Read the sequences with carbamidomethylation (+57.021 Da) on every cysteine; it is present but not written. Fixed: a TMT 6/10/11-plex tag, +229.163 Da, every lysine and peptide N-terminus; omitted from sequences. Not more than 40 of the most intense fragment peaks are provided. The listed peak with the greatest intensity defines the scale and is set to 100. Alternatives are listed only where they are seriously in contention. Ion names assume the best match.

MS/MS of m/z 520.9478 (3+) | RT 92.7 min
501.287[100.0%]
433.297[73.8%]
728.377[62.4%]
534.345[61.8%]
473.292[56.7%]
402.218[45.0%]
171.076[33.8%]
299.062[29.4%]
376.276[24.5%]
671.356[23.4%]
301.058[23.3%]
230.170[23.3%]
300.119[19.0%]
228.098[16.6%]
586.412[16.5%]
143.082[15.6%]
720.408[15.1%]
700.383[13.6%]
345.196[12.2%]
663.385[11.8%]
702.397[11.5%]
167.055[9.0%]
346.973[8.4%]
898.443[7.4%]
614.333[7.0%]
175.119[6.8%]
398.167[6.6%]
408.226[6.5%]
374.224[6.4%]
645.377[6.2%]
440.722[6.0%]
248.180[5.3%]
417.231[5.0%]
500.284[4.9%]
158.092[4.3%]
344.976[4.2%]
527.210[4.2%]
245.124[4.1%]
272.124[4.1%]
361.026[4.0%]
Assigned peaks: 376.276 is y1 +K, 433.297 is y2 +G, 534.345 is y3 +T, 663.385 is y4 +E, 720.408 is y5 +G, 417.231 is y6^2 +P(ox), 345.196 is b1 +D, 402.218 is b2 +G, 501.287 is b3 +V, 614.333 is b4 +P(ox), 671.356 is b5 +G, 728.377 is b6 +G, 898.443 is b8 +P(ox)G, 645.377 is y4-H2O, 702.397 is y5-H2O, 408.226 is y6-H2O^2, 374.224 is a2, 473.292 is a3, 700.383 is a6, 143.082 is internal P(ox)G-CO, 171.076 is internal P(ox)G, 228.098 is internal P(ox)GG, 300.119 is internal P(ox)GE, 398.167 is internal P(ox)GGP(ox)G, 527.210 is internal P(ox)GGP(ox)GE, 230.170 is whole tag
Peptide call: DGVP(ox)GGP(ox)GETGK [90%]
Formula: C60[13C]8H111N15[15N]2O24
Theoretical neutral mass: 1559.8197 Da
Explained intensity: 84%
Cleavages seen: 11 of 11
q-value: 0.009
Taxon: Homo sapiens
Observed mass: 1559.822 Da

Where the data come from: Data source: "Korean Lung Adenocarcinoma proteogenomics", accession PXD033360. The sample was prepared from Homo sapiens. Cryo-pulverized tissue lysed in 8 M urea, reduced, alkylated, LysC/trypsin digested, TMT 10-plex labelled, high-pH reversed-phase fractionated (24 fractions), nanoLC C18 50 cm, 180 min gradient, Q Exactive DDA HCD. Experimental condition: material: lung tissue; clinical group: never-smoker lung adenocarcinoma without EGFR or ALK alteration; extract: tryptic peptides, high-pH reversed-phase fraction, global proteome; fraction: 18. Digestion protease: trypsin. MS2 spectra: HCD, acquired on Q Exactive.